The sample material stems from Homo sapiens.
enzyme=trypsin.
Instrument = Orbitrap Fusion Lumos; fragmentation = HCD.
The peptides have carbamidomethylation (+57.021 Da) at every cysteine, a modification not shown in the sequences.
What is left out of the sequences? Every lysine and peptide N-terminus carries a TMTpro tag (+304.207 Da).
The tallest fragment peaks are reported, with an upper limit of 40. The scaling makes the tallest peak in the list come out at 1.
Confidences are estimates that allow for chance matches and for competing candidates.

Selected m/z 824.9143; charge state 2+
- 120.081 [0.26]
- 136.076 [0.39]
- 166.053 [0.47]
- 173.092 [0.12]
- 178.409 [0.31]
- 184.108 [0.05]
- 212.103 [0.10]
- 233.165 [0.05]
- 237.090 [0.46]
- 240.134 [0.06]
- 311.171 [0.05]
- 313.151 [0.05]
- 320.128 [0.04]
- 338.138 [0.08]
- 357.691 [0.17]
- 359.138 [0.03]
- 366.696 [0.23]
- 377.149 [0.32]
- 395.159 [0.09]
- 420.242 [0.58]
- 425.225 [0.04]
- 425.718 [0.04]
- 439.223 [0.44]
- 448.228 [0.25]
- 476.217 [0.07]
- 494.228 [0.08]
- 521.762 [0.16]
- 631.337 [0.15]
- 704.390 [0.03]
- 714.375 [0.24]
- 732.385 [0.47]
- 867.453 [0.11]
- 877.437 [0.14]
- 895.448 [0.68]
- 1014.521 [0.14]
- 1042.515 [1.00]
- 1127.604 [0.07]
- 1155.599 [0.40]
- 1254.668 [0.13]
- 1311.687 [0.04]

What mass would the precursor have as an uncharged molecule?
Taking the proton mass 1.00728 off the m/z and then multiplying by 2 gives 1647.814 Da.

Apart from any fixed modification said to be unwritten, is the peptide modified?
Yes. On the peptide: oxidation on M12.

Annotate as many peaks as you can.
immonium F: 120.081
immonium Y: 136.076
y1: 166.053
y2-CH4SO: 173.092
int PN-CO: 184.108
int PN: 212.103
y2: 237.090
int PNT: 313.151
y3-H2O: 320.128
y3: 338.138
y4-H2O: 377.149
y4: 395.159
b1: 420.242
y5-H2O: 476.217
y5: 494.228
b3: 631.337
a4: 704.390
b4-H2O: 714.375
b4: 732.385
a5: 867.453
b5-H2O: 877.437
b5: 895.448
a6: 1014.521
b6: 1042.515
a7: 1127.604
b7: 1155.599
b8: 1254.668
b9: 1311.687

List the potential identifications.
DPNTYFIVGTAM(ox)
P(correct): 99%